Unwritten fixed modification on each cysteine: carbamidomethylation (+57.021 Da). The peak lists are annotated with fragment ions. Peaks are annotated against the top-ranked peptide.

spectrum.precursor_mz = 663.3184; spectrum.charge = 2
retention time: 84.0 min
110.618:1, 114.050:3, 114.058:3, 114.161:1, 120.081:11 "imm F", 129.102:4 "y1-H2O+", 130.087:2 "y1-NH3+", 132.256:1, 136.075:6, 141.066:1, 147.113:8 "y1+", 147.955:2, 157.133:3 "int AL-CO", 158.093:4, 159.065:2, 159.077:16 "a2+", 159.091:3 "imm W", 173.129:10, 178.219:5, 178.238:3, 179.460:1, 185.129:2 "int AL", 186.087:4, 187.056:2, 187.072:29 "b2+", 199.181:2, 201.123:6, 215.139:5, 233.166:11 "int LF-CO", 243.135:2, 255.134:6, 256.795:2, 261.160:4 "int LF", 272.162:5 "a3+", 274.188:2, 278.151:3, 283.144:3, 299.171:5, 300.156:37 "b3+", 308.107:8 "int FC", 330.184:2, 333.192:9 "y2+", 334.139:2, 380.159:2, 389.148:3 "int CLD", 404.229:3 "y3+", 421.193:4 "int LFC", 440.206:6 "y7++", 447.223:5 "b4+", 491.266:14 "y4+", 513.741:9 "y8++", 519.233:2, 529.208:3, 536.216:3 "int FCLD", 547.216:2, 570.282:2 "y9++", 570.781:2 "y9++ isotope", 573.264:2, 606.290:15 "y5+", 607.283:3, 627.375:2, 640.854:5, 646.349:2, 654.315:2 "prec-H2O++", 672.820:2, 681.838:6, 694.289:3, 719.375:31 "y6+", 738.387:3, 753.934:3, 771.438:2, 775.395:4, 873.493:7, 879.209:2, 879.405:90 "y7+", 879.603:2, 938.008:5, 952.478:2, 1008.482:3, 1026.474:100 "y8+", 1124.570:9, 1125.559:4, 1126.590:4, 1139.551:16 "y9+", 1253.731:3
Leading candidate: N[Deamidated]ALFCLDSAWK
P(correct): 98%
Modifications: deamidation on N1
Backbone bonds with an ion: 9 of 10
Source protein: Alpha-2-macroglobulin (A2M, Q7SIH1)
Position in protein: 1160-1170
Species: Bos taurus
Observed mass: 1324.622 Da
Residues the ladder does not order: N1-A2

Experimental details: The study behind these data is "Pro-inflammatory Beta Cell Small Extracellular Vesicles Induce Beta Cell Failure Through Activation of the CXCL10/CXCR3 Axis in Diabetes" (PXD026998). Material from Mus musculus was analysed. Experimental condition: strain: MIN6; material: small extracellular vesicles from beta cells; treatment: pro-inflammatory cytokines. The digestion used trypsin. Fragmentation: HCD; instrument: Orbitrap Fusion Lumos.